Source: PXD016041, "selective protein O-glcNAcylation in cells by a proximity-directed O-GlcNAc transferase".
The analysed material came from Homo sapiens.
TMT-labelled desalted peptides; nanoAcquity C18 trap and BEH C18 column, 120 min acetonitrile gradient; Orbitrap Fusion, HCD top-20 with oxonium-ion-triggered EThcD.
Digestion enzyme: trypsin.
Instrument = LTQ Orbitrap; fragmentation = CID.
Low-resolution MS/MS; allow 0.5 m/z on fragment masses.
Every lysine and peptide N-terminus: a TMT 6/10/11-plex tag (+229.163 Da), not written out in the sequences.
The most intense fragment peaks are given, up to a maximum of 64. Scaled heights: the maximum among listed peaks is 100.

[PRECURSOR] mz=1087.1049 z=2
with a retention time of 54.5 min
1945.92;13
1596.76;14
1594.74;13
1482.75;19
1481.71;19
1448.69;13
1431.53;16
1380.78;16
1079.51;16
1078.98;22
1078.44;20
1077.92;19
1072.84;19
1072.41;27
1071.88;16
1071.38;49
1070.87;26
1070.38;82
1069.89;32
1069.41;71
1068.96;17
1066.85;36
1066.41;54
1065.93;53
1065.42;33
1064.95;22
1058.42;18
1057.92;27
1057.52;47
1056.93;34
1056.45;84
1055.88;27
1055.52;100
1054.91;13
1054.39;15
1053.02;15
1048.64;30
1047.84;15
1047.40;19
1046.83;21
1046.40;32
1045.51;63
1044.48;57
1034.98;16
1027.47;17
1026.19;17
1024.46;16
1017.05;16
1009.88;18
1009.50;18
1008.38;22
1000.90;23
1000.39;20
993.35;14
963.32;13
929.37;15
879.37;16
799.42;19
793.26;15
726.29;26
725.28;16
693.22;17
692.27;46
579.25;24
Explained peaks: 692.27 y6, 793.26 y7 +T, 993.35 y9 +SL, 1594.74 y12 +FKP, 879.37 y13++ +Y, 579.25 b3 +SVY, 726.29 b4 +F, 1380.78 b8, 1481.71 b9 +T, 1065.42 b5-H2O, 1055.52 a5, 1077.92 p-H2O++, 693.22 y6 13C, 1482.75 b9 13C
Match: SVYFKPSLTPSGEFR
Confidence in the match: 99%
Formula: C96[13C]8H159N21[15N]2O27 | Calculated mass: 2172.1985 Da | Intensity explained: 21% | Protein's organism: Homo sapiens | Stretches of unproven order: S1-V2, K5-P6, S7-L8, P10-R15